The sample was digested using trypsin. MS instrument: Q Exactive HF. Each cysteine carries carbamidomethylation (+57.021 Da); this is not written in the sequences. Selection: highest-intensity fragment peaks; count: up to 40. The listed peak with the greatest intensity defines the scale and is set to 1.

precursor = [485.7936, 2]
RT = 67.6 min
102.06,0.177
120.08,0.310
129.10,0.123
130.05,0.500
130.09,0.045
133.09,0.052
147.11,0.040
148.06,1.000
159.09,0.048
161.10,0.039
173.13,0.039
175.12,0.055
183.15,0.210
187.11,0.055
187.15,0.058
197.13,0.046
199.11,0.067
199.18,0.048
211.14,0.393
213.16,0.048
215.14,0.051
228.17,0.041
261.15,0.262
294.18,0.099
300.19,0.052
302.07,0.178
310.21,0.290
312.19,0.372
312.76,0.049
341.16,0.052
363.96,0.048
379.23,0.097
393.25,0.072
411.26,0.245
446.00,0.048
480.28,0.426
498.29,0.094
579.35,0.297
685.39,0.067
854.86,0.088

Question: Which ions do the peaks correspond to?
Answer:
- 148.06: y1
- 261.15: y2
- 199.11: b2
- 312.19: b3
- 411.26: b4
- 498.29: b5
- 130.05: y1-H2O
- 294.18: b3-H2O
- 393.25: b4-H2O
- 480.28: b5-H2O
- 579.35: b6-H2O
- 183.15: int(PL-CO)
- 187.11: int(VS)
- 211.14: int(PL)
- 213.16: int(LV)
- 300.19: int(LVS)
- 310.21: int(PLV)
- 102.06: imm(E)

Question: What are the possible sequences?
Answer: TPLVSVLLE (very strong, 99%)

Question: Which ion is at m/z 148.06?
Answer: The annotation at m/z 148.06 is y1, which stands for the last residue (E), charge 1+.

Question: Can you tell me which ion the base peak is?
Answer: Ion: y1. m/z: 148.06. Corresponds to the last residue (E), charge 1+.